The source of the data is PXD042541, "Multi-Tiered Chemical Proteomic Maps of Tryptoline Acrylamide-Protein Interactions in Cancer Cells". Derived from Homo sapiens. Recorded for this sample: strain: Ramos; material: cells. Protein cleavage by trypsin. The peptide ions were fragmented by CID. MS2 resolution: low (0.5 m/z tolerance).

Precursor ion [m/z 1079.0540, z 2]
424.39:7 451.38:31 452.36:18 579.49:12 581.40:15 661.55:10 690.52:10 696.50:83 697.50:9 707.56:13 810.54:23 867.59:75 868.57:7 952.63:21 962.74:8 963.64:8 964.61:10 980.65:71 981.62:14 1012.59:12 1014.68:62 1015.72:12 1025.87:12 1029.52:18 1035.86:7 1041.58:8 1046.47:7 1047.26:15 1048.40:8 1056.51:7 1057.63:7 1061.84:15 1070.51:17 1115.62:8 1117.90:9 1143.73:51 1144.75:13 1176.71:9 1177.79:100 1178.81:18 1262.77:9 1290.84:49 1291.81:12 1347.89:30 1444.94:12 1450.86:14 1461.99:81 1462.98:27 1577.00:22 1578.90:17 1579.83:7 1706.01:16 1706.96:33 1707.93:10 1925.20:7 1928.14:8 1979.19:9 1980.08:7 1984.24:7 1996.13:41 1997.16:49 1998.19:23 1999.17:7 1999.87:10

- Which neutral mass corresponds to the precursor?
  With 1.00728 as the proton mass, (m/z − 1.00728) × 2 = 2156.093 Da.

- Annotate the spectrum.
  a(1) 424.39
y(1) 451.38
y(2) 579.49
b(2) 581.40
y(3)-NH3 690.52
b(3) 696.50
b(3)+i 697.50
y(3) 707.56
b(4) 810.54
y(4) or b(5) 867.59
a(6) 952.63
b(6)-H2O 962.74
b(6) 980.65
b(6)+i 981.62
y(5) 1014.68
y(5)+i 1015.72
prec-H2O²⁺ 1070.51
a(7) 1115.62
b(7) 1143.73
b(7)+i 1144.75
y(6) 1177.79
y(6)+i 1178.81
a(8) 1262.77
y(7) 1290.84
y(7)+i 1291.81
y(8) 1347.89
y(9)-NH3 1444.94
b(9) 1450.86
y(9) 1461.99
y(9)+i 1462.98
y(10) 1577.00
b(10) 1578.90
b(10)+i 1579.83
y(11) 1706.01
b(11) 1706.96
b(11)+i 1707.93

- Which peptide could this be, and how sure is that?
  1. (+304.21)-FEDNGIYFC(+57.02)QQK(+304.21): 0.99